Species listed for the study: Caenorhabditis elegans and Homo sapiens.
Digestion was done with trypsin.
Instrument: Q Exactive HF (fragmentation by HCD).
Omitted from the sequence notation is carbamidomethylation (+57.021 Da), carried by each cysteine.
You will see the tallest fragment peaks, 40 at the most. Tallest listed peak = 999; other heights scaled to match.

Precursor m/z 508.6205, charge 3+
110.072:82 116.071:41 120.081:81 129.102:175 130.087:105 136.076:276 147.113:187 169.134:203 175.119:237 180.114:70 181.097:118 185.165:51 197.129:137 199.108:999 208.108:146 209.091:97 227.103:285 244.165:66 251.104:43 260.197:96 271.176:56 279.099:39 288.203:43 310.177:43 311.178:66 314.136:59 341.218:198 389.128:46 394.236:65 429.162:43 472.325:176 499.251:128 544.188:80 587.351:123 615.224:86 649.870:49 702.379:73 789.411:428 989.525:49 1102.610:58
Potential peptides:
1) QPPVLSDERIELK | secure
Modified residues: none | Molecular formula: C67H114N18O22 | Calculated mass: 1522.8355 Da | Explained intensity: 19% | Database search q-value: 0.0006 | Source protein: Nuclear anchorage protein 1 (anc-1, Q9N4M4) | Residues: 1858-1870 | Organism: Caenorhabditis elegans
Peaks accounted for:
110.072 82 none
116.071 41 none
120.081 81 none
129.102 175 y1-H2O
130.087 105 y1-NH3
136.076 276 none
147.113 187 y1
169.134 203 none
175.119 237 none
180.114 70 none
181.097 118 none
185.165 51 none
197.129 137 none
199.108 999 none
208.108 146 b2-H2O
209.091 97 b2-NH3
227.103 285 none
244.165 66 none
251.104 43 none
260.197 96 y2
271.176 56 none
279.099 39 none
288.203 43 none
310.177 43 none
311.178 66 none
314.136 59 none
341.218 198 none
389.128 46 none
394.236 65 y6++
429.162 43 none
472.325 176 none
499.251 128 none
544.188 80 none
587.351 123 none
615.224 86 none
649.870 49 y11++
702.379 73 none
789.411 428 none
989.525 49 y8
1102.610 58 y9